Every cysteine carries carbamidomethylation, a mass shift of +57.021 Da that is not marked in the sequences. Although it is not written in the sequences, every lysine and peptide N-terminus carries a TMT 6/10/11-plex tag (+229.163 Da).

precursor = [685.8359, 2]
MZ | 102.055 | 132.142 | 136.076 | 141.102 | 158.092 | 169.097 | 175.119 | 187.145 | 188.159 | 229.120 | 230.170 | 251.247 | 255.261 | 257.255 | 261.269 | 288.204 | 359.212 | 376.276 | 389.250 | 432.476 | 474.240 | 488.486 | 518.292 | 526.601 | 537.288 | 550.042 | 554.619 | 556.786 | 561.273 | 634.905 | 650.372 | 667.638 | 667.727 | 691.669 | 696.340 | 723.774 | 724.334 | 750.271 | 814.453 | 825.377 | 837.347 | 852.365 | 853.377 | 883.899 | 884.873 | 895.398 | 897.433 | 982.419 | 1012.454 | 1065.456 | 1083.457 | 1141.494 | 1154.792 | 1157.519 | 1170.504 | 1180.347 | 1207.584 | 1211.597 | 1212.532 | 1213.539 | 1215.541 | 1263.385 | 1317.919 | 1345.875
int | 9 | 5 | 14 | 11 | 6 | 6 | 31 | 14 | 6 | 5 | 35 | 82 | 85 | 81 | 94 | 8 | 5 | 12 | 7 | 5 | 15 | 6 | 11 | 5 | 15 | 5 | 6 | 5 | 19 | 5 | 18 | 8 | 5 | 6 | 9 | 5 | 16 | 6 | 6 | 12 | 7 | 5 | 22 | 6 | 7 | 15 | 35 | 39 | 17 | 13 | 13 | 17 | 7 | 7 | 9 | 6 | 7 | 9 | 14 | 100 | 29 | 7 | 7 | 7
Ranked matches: {"EDSYEETIR": "confident, 99%"}
Modifications: only the fixed ones; Calculated monoisotopic mass: 1369.6564 Da; Precursor error: +0.6 ppm; Explained intensity: 30%; Cleavages seen: 8 of 8; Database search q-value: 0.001; Measured neutral mass: 1369.657 Da; Stretches of unproven order: none
Fragment matches:
102.055: immonium E
136.076: immonium Y
158.092: y1-NH3
175.119: y1
230.170: cleaved tag
288.204: y2
359.212: b1
389.250: y3
474.240: b2
518.292: y4
561.273: b3
696.340: a4
724.334: b4
825.377: a5
853.377: b5
897.433: y7
982.419: b6
1012.454: y8
1065.456: b7-H2O
1083.457: b7

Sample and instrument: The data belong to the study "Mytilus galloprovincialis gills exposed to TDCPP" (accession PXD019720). organism=Mytilus galloprovincialis. Sample details: run type: fraction series; material: gills; mixed conditions: control, solvent control (acetone) and TDCPP 10 µg/L at 7 and 28 days; extract: high pH reversed-phase peptide fraction; fraction: fraction 2. Protein digestion was performed with trypsin. The mass spectrometer was LTQ Orbitrap Elite.